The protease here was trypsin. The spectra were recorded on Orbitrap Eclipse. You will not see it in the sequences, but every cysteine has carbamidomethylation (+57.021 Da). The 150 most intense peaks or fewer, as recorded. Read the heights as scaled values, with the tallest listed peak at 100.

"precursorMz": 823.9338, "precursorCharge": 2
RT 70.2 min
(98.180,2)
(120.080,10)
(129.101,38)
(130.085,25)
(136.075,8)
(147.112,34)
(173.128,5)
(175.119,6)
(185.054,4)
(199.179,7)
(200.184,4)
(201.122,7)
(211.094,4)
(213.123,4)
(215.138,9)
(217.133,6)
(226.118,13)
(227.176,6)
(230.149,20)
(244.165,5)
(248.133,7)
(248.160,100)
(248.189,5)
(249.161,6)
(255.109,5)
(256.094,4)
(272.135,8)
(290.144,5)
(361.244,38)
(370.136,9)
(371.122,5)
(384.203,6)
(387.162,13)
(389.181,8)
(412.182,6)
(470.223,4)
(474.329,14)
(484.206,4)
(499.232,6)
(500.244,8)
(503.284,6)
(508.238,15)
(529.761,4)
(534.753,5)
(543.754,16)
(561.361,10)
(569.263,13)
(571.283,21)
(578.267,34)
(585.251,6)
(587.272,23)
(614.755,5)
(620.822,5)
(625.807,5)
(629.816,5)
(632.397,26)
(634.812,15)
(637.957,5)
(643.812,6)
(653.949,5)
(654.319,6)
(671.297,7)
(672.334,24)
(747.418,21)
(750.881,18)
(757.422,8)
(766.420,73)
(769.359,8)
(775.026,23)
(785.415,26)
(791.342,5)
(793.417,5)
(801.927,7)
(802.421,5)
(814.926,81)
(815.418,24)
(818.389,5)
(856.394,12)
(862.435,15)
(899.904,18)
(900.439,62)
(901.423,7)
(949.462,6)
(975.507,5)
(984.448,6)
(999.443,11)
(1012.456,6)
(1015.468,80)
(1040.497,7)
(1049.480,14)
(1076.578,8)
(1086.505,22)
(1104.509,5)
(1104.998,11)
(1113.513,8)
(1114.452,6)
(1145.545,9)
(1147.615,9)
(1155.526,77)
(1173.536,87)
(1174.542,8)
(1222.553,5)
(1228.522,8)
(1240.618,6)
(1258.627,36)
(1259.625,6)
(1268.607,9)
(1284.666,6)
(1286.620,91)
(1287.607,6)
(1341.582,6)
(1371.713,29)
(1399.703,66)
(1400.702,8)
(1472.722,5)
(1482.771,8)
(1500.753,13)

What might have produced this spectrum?
DRDLATIDDASLLTK [confident]

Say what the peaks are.
- 147.11: y1 +K
- 248.16: y2 +T
- 361.24: y3 +L
- 474.33: y4 +L
- 561.36: y5 +S
- 632.40: y6 +A
- 747.42: y7 +D
- 1076.58: y10 +TID
- 1147.62: y11 +A
- 766.42: y14++ +RDL
- 272.14: b2 +DR
- 387.16: b3 +D
- 500.24: b4 +L
- 571.28: b5 +A
- 672.33: b6 +T
- 785.42: b7 +I
- 900.44: b8 +D
- 1015.47: b9 +D
- 508.24: b9++
- 1086.51: b10 +A
- 543.75: b10++
- 1173.54: b11 +S
- 587.27: b11++
- 1286.62: b12 +L
- 643.81: b12++
- 1399.70: b13 +L
- 1500.75: b14 +T
- 750.88: b14++
- 129.10: y1-H2O
- 130.09: y1-NH3
- 230.15: y2-H2O
- 255.11: b2-NH3
- 370.14: b3-NH3
- 654.32: b6-H2O
- 384.20: b7-H2O++
- 499.23: b9-H2O++
- 534.75: b10-H2O++
- 1155.53: b11-H2O
- 578.27: b11-H2O++
- 1268.61: b12-H2O
- 634.81: b12-H2O++
- 757.42: a7
- 1145.55: a11
- 1258.63: a12
- 1371.71: a13
- 814.93: precursor-H2O++
- 173.13: internal SL-CO
- 199.18: internal LL-CO
- 201.12: internal SL
- 215.14: internal TI
- 227.18: internal LL
- 249.16: y2 13C
- 1174.54: b11 13C
- 1259.63: a12 13C
- 1400.70: b13 13C

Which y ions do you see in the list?
y1, y2, y3, y4, y5, y6, y7, y10, y11 and y14.

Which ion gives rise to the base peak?
m/z 248.160 = y2; the last 2 residues (TK), charge 1+.

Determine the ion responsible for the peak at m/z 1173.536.
m/z 1173.536 is due to b11, that is, the first 11 residues (DRDLATIDDAS), charge 1+.